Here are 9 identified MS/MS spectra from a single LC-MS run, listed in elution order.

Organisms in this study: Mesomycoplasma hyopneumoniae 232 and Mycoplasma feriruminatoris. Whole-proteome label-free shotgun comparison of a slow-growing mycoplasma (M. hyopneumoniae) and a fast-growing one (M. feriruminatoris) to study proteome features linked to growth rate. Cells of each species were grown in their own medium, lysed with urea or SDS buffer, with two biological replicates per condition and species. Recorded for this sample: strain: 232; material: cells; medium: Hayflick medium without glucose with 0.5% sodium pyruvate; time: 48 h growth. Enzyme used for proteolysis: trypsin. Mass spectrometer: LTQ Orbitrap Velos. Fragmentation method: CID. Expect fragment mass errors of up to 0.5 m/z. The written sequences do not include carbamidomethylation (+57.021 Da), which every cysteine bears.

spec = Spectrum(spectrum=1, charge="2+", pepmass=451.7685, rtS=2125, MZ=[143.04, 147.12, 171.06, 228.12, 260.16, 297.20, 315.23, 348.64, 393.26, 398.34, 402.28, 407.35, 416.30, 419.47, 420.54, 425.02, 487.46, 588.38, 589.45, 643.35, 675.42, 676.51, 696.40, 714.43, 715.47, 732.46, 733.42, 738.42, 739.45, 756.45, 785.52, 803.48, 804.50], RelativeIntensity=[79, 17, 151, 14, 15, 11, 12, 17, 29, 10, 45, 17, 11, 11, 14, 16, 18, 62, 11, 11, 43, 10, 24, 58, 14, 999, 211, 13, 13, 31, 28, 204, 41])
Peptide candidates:
1. VAGSTNLIK (0.99)
Marked peaks: y7 732.46, y7 isotope 733.42, y8 803.48, b2 171.06, a2 143.04, y5 588.38, y7-H2O 714.43, y8++ 402.28, y6 675.42, y8 isotope 804.50, b8 756.45, y8-H2O++ 393.26, y8-H2O 785.52, y1 147.12, y2 260.16, b4 315.23, b7 643.35, y5 isotope 589.45, y6 isotope 676.51

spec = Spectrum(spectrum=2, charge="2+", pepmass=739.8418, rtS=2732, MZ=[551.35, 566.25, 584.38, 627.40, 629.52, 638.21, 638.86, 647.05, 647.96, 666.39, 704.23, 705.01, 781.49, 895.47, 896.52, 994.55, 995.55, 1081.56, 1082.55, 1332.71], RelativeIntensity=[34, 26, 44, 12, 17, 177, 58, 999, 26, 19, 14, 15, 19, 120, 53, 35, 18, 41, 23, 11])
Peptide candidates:
1. ADPNSVNDDYGAIK (0.99)
Marked peaks: y12++ 647.05, y12-H2O++ 638.21, y8 895.47, y8 isotope 896.52, b6 584.38, y10 1081.56, y9 994.55, y5 551.35, b6-H2O 566.25, y10 isotope 1082.55, y6 666.39, y9 isotope 995.55, b13 1332.71

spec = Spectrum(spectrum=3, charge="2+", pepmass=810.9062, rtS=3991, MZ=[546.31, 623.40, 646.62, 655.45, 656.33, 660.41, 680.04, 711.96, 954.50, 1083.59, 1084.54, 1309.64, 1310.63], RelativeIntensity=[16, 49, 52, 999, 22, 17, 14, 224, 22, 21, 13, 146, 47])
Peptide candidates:
1. VVIPEEM[Oxidation]FNSGNIR (0.90)
Marked peaks: y11++ 655.45, y12++ 711.96, y11 1309.64, y11-H2O++ 646.62, y11 isotope 1310.63, y8 954.50, y9 1083.59, y6 660.41, y5 546.31, y9 isotope 1084.54

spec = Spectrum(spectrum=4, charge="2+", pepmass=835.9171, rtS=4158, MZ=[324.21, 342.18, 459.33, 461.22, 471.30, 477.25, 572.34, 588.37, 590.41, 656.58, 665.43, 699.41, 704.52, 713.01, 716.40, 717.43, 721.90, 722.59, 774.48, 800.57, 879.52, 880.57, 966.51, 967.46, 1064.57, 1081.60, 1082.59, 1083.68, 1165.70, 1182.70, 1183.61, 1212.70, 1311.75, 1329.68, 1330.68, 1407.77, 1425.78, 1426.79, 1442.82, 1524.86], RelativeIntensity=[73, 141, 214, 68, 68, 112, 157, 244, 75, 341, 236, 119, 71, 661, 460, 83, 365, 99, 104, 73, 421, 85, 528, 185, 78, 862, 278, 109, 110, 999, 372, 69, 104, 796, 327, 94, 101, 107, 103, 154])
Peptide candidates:
1. EVIFTDSYQENVVK (0.99)
Marked peaks: y10 1182.70, y9 1081.60, y11 1329.68, y12-H2O++ 713.01, y8 966.51, y6 716.40, y7 879.52, y10 isotope 1183.61, y12++ 721.90, y11-H2O++ 656.58, y11 isotope 1330.68, y9 isotope 1082.59, y5 588.37, y11++ 665.43, y4 459.33, y8 isotope 967.46, b5-H2O 572.34, b13 1524.86, b3 342.18, y6-NH3 699.41, b7-H2O 774.48, y11-H2O 1311.75, y12 1442.82, b12 or y12-NH3 1425.78, b12-H2O 1407.77, y7 isotope 880.57, y6 isotope 717.43, y9-NH3 1064.57, b5 590.41, b3-H2O 324.21, b10 1212.70, a4 461.22, b4-H2O 471.30

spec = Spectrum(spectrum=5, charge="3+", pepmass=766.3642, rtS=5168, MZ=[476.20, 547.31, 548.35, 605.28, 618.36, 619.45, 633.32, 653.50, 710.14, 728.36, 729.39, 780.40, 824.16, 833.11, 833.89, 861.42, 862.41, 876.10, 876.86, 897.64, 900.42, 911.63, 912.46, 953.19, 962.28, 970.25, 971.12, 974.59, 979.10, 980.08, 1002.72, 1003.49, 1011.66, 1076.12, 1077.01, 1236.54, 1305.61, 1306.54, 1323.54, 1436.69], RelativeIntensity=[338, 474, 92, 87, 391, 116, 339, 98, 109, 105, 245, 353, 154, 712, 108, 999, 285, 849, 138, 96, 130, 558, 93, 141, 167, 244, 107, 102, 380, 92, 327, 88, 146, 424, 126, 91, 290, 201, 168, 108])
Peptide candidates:
1. GLGIYEFPDDESIDQAATVEK (0.99)
Marked peaks: y8 861.42, b16++ 876.10, y15++ 833.11, b17++ 911.63, y5 547.31, b20++ 1076.12, y6 618.36, y17++ 979.10, b7 780.40, b6 633.32, y4 476.20, b19-H2O++ 1002.72, y12 1305.61, y8 isotope 862.41, y7-NH3 729.39, y12 isotope 1306.54, b12 1323.54, b18++ 962.28, b19++ 1011.66, b18-H2O++ 953.19, y6 isotope 619.45, b13 1436.69, y7-H2O 728.36, y9 974.59, y12++ or b12-H2O++ 653.50, y16++ 897.64, y5 isotope 548.35, b11 1236.54, a6 605.28

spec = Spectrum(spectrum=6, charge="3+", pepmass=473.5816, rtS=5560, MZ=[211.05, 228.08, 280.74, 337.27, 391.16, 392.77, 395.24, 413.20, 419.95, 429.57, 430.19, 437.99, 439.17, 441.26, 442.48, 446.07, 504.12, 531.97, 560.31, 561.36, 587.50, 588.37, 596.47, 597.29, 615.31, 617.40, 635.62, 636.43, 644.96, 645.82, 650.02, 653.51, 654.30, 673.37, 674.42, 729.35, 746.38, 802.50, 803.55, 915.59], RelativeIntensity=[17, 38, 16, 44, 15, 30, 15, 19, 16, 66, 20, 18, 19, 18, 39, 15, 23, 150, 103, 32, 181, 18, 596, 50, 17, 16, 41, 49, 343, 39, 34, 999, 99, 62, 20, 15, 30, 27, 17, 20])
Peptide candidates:
1. INEFLEIFEHK (0.99)
Marked peaks: y10++ 653.51, y9++ 596.47, y9-H2O++ 587.50, y8++ 531.97, y4 560.31, y5 673.37, y5++ 337.27, b2 228.08, y4 isotope 561.36, b6 746.38, y6-H2O++ 392.77, y6 802.50, y7 915.59, y5 isotope 674.42, y6 isotope 803.55

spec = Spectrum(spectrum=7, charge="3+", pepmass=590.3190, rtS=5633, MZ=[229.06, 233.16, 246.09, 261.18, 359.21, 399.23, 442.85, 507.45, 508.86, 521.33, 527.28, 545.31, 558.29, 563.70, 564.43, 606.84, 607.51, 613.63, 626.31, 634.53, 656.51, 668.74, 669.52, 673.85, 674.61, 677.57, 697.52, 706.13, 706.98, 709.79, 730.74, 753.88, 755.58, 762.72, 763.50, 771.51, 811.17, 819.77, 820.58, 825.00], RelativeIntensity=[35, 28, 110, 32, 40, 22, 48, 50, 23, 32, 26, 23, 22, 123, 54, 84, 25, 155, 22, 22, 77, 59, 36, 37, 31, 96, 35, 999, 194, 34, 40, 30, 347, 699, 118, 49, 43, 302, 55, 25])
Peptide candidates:
1. MNIGQVLELHLGM[Oxidation]VAK (0.99)
Marked peaks: y13++ 706.13, y14++ 762.72, y15++ 819.77, y11++ 613.63, y10++ 563.70, b2 246.09, y12++ 677.57, y9++ 507.45, y7 771.51, y8++ 442.85, b3 359.21, b2-NH3 229.06, y5 521.33, b5-NH3 527.28, b4-NH3 399.23, b6-NH3 626.31, y6 634.53

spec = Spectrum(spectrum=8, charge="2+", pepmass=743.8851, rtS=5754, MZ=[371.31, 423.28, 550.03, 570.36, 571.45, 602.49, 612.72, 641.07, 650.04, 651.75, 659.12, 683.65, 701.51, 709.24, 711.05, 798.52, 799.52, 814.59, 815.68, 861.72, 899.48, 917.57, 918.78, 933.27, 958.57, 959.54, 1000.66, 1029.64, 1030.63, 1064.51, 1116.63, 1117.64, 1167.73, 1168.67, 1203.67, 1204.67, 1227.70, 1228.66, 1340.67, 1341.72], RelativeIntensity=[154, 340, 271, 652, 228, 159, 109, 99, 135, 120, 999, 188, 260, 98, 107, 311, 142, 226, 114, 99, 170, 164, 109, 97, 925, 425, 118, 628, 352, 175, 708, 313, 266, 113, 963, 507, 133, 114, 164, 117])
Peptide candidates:
1. GLISSACDIFYLK (0.99)
Marked peaks: y11++ 659.12, y10 1203.67, y7 958.57, y9 1116.63, y4 570.36, y8 1029.64, y10 isotope 1204.67, y7 isotope 959.54, y8 isotope 1030.63, y3 423.28, y9 isotope 1117.64, y6 798.52, y9-H2O++ 550.03, y4 isotope 571.45, y5 683.65, b10 1064.51, b9-H2O 899.48, b12 1340.67, b9 917.57, y10++ 602.49, b4 371.31, y6 isotope 799.52, y11-H2O++ 650.04, b11 1227.70, b12 isotope 1341.72, b11 isotope 1228.66

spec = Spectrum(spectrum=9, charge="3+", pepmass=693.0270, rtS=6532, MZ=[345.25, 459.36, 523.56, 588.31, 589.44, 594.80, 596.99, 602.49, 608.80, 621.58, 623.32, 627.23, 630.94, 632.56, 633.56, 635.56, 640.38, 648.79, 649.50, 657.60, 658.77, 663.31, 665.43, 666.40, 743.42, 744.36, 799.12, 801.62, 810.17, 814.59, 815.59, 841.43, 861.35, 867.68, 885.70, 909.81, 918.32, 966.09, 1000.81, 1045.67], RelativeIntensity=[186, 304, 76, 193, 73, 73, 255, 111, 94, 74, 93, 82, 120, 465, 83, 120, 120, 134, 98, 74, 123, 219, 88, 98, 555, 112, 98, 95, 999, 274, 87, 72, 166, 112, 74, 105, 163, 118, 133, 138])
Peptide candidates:
1. LESTPADFLAFAAGNLNPTK (0.90)
Marked peaks: b16++ 810.17, y7 743.42, b12++ 632.56, y4 459.36, y8 814.59, b11++ 596.99, y3 345.25, b8 861.35, y18++ 918.32, b10 1045.67, b19++ 966.09, y7 isotope 744.36, y12++ 608.80, y8 isotope 815.59, b10++ 523.56, y9 885.70